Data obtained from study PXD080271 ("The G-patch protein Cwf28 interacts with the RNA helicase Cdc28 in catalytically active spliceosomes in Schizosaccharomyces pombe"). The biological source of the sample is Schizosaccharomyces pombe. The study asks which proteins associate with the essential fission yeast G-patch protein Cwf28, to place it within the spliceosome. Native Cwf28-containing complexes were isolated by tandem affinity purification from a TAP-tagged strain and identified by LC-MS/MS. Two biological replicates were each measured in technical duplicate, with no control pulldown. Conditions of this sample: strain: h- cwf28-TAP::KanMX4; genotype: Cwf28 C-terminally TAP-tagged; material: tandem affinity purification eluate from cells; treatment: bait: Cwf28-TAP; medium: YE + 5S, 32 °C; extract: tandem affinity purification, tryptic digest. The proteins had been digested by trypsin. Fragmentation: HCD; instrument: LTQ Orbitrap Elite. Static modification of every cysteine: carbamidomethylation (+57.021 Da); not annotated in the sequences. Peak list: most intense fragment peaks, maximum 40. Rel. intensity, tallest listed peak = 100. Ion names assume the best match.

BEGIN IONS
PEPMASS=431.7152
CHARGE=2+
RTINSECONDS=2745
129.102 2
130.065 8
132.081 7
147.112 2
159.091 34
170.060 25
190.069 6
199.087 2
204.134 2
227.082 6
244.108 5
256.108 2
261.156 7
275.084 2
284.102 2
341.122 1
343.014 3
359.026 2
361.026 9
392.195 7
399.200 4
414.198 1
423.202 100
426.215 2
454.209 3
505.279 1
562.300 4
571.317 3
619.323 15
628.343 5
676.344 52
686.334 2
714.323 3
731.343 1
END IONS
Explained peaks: y1-H2O at 129.10, y1 at 147.11, W immonium at 159.09, y2 at 204.13, b2 at 244.11, y3 at 261.16, y4 at 392.20, precursor-NH3^2 at 423.20, y5 at 505.28, y6 at 562.30, y7 at 619.32, y8 at 676.34
Rank 1: WGGGIMGGK, probability 0.99
Modified residues: none
Calculated monoisotopic mass: 861.4167 Da
Precursor error: -1.0 ppm
Intensity explained: 70%
Bond coverage: 8 of 8
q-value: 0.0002
Taxon: Schizosaccharomyces pombe
Neutral mass: 861.416 Da
Order not fixed by the main ion series: none